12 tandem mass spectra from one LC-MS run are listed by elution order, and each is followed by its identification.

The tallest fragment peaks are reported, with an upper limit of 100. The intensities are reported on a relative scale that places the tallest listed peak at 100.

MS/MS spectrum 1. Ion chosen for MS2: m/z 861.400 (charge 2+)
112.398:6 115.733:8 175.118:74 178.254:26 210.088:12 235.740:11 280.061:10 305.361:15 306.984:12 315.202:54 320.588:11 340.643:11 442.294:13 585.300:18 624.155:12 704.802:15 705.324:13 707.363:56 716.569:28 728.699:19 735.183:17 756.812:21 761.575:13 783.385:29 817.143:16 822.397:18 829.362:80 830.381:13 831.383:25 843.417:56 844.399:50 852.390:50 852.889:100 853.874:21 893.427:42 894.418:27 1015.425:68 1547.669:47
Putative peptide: ALERDEDADSTTKDR
Estimated confidence: 0.90
Molecular formula: C67H112N22O31
Calculated monoisotopic mass: 1720.7864 Da
Backbone bonds with an ion: 5 of 14
Residues whose order the peaks leave open: A1-D5, E6-D7, S10-D14
Fragment assignments: 852.889 -> parent-NH3^2, 829.362 -> b7, 175.118 -> y1, 1015.425 -> b9, 707.363 -> y6, 852.390 -> parent-H2O^2, 1547.669 -> b14, 893.427 -> y8, 585.300 -> b5, 822.397 -> y7

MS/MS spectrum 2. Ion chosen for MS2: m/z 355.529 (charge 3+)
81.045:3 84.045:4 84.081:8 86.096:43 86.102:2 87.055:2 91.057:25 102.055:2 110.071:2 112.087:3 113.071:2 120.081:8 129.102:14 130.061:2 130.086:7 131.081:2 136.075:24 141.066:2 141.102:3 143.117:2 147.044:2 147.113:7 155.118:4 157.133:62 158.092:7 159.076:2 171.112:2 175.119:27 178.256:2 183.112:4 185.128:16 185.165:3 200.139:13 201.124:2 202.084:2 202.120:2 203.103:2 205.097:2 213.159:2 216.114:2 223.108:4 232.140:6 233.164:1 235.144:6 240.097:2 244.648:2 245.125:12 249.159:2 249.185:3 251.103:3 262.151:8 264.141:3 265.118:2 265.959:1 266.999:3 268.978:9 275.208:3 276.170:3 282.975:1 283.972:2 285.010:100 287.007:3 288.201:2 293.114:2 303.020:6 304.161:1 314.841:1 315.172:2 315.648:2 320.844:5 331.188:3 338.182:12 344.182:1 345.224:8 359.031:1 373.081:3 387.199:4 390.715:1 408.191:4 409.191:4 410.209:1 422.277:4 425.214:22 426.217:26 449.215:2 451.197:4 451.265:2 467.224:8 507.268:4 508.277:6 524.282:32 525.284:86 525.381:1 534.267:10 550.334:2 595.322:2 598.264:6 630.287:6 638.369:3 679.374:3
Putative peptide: NIGTEQFKK
Estimated confidence: 0.90
Molecular formula: C47H77N13O15
Calculated monoisotopic mass: 1063.5662 Da
Backbone bonds with an ion: 6 of 8
Residues whose order the peaks leave open: N1-G3
Fragment assignments: 86.096 -> immonium L/I, 129.102 -> y1-H2O, 200.139 -> a2, 84.081 -> immonium K-NH3, 120.081 -> immonium F, 147.113 -> y1, 130.086 -> y1-NH3, 84.045 -> immonium E-H2O, 422.277 -> y3, 275.208 -> y2, 331.188 -> y5-H2O^2, 679.374 -> y5, 102.055 -> immonium E, 87.055 -> a1, 550.334 -> y4, 390.715 -> y6^2

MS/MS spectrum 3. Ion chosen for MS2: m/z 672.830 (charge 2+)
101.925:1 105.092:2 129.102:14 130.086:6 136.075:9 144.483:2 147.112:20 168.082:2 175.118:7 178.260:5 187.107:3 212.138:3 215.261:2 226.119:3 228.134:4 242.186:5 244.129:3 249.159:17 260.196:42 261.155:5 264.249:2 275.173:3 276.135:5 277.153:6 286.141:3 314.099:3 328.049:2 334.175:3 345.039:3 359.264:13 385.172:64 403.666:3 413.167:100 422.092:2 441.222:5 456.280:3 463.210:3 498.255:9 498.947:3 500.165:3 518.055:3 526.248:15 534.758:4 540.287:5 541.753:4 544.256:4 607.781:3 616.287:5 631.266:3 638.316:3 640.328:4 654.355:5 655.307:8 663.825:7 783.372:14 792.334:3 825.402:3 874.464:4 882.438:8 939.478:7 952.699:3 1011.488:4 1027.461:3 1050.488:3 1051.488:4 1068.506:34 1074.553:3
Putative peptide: LYGEVNEVHER
Estimated confidence: 0.99
Molecular formula: C58H89N17O20
Calculated monoisotopic mass: 1343.6470 Da
Backbone bonds with an ion: 8 of 10
Residues whose order the peaks leave open: N6-E7, H9-E10
Fragment assignments: 1068.506 -> y9, 249.159 -> a2, 526.248 -> y9-NH3^2, 783.372 -> y6, 136.075 -> immonium Y, 882.438 -> y7, 175.118 -> y1, 663.825 -> parent-H2O^2, 277.153 -> b2, 616.287 -> y10^2, 540.287 -> y4, 441.222 -> y3, 534.758 -> y9^2, 1011.488 -> y8, 1051.488 -> y9-NH3, 607.781 -> y10-NH3^2, 334.175 -> b3, 286.141 -> int. GEV, 1050.488 -> y9-H2O

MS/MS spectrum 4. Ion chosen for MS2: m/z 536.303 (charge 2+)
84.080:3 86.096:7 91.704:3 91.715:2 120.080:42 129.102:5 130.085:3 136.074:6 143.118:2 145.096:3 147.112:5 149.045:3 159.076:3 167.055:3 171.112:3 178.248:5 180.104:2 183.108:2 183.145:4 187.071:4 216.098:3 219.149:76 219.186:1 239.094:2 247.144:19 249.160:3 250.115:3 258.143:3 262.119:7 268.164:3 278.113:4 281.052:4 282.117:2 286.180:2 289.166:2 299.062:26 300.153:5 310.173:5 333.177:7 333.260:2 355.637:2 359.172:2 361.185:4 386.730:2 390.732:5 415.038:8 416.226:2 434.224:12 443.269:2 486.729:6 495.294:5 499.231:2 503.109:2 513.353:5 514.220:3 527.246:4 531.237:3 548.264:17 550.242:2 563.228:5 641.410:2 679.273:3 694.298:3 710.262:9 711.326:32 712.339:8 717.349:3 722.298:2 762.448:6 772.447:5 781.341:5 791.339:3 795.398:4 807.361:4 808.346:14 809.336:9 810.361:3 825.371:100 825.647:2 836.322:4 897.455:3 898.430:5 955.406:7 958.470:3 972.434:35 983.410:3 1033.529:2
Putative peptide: DALMQPIRK
Estimated confidence: 0.90
Molecular formula: C46H82N14O13S
Calculated monoisotopic mass: 1070.5906 Da
Backbone bonds with an ion: 5 of 8
Residues whose order the peaks leave open: D1-A2, P6-R8
Fragment assignments: 86.096 -> immonium L/I, 129.102 -> y1-H2O, 772.447 -> y6, 513.353 -> y4, 147.112 -> y1, 300.153 -> b3, 187.071 -> b2, 130.085 -> y1-NH3, 84.080 -> immonium K-NH3, 159.076 -> a2, 641.410 -> y5, 443.269 -> y7^2, 386.730 -> y6^2

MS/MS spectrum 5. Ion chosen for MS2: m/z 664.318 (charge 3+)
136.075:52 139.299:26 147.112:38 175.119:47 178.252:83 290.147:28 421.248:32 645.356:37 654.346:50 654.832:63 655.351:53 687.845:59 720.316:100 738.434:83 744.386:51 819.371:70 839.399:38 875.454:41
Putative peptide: ENEMLAQDKLVAETEDR
Estimated confidence: 0.90
Molecular formula: C81H135N23O33S
Calculated monoisotopic mass: 1989.9313 Da
Backbone bonds with an ion: 5 of 16
Residues whose order the peaks leave open: E1-M4, A6-V11, A12-E15
Fragment assignments: 720.316 -> y6, 687.845 -> y12^2, 744.386 -> y13^2, 175.119 -> y1, 290.147 -> y2

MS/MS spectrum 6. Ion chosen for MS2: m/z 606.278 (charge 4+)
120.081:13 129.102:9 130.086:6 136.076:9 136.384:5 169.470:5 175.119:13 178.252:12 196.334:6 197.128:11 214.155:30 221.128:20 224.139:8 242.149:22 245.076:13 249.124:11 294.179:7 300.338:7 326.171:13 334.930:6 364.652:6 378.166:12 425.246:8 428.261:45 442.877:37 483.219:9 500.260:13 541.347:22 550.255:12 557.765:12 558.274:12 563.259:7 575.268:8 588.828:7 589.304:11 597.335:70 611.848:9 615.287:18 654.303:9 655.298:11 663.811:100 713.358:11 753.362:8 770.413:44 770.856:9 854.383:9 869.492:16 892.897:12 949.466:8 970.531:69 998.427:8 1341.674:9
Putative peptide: TFEFLDEDVPDDSSNRDHKR
Estimated confidence: 0.99
Molecular formula: C102H152N30O39
Calculated monoisotopic mass: 2421.0833 Da
Backbone bonds with an ion: 10 of 19
Residues whose order the peaks leave open: T1-F2, F4-L5, D6-E7, S13-K19
Fragment assignments: 663.811 -> y11^2, 442.877 -> y11^3, 221.128 -> a2, 615.287 -> y10^2, 120.081 -> immonium F, 500.260 -> y8^2, 175.119 -> y1, 557.765 -> y9^2, 892.897 -> y15^2, 378.166 -> b3, 249.124 -> b2, 713.358 -> y12^2, 655.298 -> y11-NH3^2, 770.856 -> y13^2

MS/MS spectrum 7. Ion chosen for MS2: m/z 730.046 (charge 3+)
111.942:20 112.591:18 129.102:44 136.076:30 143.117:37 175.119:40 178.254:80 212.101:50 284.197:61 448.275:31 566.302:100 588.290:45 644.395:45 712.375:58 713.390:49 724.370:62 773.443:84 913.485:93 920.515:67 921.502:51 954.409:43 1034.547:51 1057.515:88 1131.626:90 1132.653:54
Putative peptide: KDLGQTVEGEPNFEIDIKR
Estimated confidence: 0.90
Molecular formula: C95H154N26O33
Calculated monoisotopic mass: 2187.1172 Da
Backbone bonds with an ion: 6 of 18
Residues whose order the peaks leave open: K1-E10, I15-K18
Fragment assignments: 566.302 -> y9^2, 1131.626 -> y9, 1057.515 -> b10, 773.443 -> y6, 920.515 -> y7, 724.370 -> parent-NH3^3, 1034.547 -> y8, 212.101 -> int. PN, 644.395 -> y5, 175.119 -> y1

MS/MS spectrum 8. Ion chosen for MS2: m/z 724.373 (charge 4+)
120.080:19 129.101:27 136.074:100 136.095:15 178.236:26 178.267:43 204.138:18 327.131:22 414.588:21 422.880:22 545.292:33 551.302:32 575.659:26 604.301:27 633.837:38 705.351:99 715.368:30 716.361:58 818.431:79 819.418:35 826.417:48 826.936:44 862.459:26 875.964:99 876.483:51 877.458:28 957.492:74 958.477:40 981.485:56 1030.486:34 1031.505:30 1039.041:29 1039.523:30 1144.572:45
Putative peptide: KNFKPQGSIEHLQSGVYYLTNIDDK
Estimated confidence: 0.90
Molecular formula: C130H200N34O41
Calculated monoisotopic mass: 2893.4610 Da
Backbone bonds with an ion: 7 of 24
Residues whose order the peaks leave open: K1-H11, L12-G15, N21-K25
Fragment assignments: 136.074 -> immonium Y, 705.351 -> y6, 875.964 -> b16^2, 818.431 -> y7, 957.492 -> b17^2, 981.485 -> y8, 826.417 -> b15^2, 1144.572 -> y9, 633.837 -> b11^2, 551.302 -> b15^3, 1039.523 -> y18-NH3^2, 1039.041 -> b18^2, 604.301 -> y5, 120.080 -> immonium F

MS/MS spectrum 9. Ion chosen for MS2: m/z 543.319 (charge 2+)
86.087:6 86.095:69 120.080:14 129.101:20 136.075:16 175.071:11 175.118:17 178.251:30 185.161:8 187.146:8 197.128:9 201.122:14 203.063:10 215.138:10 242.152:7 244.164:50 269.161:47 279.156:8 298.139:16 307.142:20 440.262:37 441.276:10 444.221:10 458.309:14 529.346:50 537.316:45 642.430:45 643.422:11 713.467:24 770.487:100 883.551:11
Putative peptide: DSLGALAVAIR
Estimated confidence: 0.99
Molecular formula: C47H84N14O15
Calculated monoisotopic mass: 1084.6241 Da
Backbone bonds with an ion: 7 of 10
Residues whose order the peaks leave open: D1-S2, V8-I10
Fragment assignments: 770.487 -> y8, 86.095 -> immonium L/I, 529.346 -> y5, 642.430 -> y6, 713.467 -> y7, 175.118 -> y1, 298.139 -> b3-H2O, 201.122 -> int. SL, 458.309 -> y4, 175.071 -> a2, 203.063 -> b2, 242.152 -> int. LGA

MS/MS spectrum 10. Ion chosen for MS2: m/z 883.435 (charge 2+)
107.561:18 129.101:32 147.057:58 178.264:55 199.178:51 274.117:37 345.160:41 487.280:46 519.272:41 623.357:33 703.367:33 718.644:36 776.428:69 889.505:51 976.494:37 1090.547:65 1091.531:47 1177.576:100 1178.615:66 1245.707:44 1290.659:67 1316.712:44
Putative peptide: AVC[+71.0371]MLSNTTAIADAWK
Estimated confidence: 0.90
Fragment assignments: 1177.576 -> y11, 1290.659 -> y12, 1090.547 -> y10, 345.160 -> b3, 976.494 -> y9, 703.367 -> y6, 129.101 -> y1-H2O

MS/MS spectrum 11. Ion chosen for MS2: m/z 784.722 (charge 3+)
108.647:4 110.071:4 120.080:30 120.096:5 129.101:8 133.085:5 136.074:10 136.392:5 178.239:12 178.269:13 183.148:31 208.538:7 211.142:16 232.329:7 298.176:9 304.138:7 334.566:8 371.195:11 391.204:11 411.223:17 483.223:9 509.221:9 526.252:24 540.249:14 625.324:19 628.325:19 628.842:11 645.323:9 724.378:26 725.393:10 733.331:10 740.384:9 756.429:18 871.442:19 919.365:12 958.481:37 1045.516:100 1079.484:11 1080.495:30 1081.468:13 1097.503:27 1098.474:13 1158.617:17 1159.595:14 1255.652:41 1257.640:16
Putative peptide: QSKGNFFSSNPISSFVVDTYK
Estimated confidence: 0.90
Molecular formula: C107H158N26O34
Calculated monoisotopic mass: 2351.1434 Da
Backbone bonds with an ion: 9 of 20
Residues whose order the peaks leave open: Q1-N10, T19-K21
Fragment assignments: 1045.516 -> y9, 1255.652 -> y11, 958.481 -> y8, 183.148 -> int. PI-CO, 120.080 -> immonium F, 1080.495 -> b10-NH3, 1097.503 -> b10, 724.378 -> y6, 526.252 -> y4, 871.442 -> y7, 628.325 -> y11^2, 625.324 -> y5, 1158.617 -> y10, 411.223 -> y3, 211.142 -> int. PI, 540.249 -> b10-H2O^2, 1079.484 -> b10-H2O, 136.074 -> immonium Y, 645.323 -> b12-H2O^2, 509.221 -> y4-NH3, 298.176 -> int. PIS, 483.223 -> b9-H2O^2, 129.101 -> y1-H2O

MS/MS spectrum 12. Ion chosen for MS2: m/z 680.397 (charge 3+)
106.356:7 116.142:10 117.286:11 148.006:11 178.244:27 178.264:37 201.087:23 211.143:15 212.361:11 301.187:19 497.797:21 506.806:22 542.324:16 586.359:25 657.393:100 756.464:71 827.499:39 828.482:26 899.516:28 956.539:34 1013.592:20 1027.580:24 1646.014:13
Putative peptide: ASLLKGVETLAEAVAATLGPK
Estimated confidence: 0.90
Molecular formula: C91H159N23O29
Calculated monoisotopic mass: 2038.1674 Da
Backbone bonds with an ion: 8 of 20
Residues whose order the peaks leave open: A1-T9, A16-L18, G19-K21
Fragment assignments: 657.393 -> y7, 756.464 -> y8, 827.499 -> y9, 956.539 -> y10, 899.516 -> b9, 586.359 -> y6, 1027.580 -> y11, 201.087 -> int. AE, 506.806 -> b10^2, 497.797 -> b10-H2O^2, 301.187 -> y3, 542.324 -> b11^2

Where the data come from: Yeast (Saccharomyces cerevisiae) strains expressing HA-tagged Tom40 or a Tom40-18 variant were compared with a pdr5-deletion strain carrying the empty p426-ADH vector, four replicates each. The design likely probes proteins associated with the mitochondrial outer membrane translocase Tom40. Experimental condition: organism: Saccharomyces cerevisiae. The proteins had been digested by trypsin. Precursors were fragmented using HCD.